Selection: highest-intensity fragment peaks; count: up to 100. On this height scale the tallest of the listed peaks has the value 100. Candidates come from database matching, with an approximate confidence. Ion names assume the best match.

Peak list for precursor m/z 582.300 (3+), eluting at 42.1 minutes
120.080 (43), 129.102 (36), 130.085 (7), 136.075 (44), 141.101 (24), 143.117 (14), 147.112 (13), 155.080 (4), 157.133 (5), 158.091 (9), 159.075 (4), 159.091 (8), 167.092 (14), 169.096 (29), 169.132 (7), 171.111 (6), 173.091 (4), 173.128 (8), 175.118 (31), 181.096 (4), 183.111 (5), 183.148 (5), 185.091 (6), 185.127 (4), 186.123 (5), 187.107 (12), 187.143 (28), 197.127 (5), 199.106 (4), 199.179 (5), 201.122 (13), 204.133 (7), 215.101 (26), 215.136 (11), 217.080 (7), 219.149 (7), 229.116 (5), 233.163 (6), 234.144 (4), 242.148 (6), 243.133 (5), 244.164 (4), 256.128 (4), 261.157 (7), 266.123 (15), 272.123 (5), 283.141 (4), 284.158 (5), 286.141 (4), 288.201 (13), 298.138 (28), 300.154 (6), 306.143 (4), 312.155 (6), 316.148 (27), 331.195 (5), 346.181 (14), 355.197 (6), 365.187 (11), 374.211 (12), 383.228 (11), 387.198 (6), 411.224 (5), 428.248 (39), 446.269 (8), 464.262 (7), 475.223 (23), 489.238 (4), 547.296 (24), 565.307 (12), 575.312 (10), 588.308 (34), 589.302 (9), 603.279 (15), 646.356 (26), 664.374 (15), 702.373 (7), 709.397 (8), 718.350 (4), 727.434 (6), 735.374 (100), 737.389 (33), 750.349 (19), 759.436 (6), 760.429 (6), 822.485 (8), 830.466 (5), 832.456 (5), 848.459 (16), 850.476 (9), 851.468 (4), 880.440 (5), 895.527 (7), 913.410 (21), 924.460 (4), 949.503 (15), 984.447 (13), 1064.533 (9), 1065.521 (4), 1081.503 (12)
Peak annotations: y1 +R 175.118 | y3 +AQ 374.211 | y4 +D 489.238 | y5 +N 603.279 | y6 +F 750.349 | y7 +Y 913.410 | y8 +A 984.447 | y9 +P 1081.503 | b2 +(cam)-HA 266.123 | b3 +V 365.187 | b4 +V 464.262 | b5 +T 565.307 | b6 +V 664.374 | b8 +PA 832.456 | y1-NH3 158.091 | b5-H2O 547.296 | b6-H2O 646.356 | a1 167.092 | Imm-F 120.080 | Imm-Y 136.075
Sequences that fit:
1. (cam)-HAVVTVPAYFNDAQR | 0.35
2. H(cam)AVVTVPAYFNDAQR | 0.35

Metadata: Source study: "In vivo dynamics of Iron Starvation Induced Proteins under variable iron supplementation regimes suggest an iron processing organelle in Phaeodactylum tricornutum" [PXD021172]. Sample organism: Phaeodactylum tricornutum. Digest: trypsin. Data were collected on Q Exactive Plus.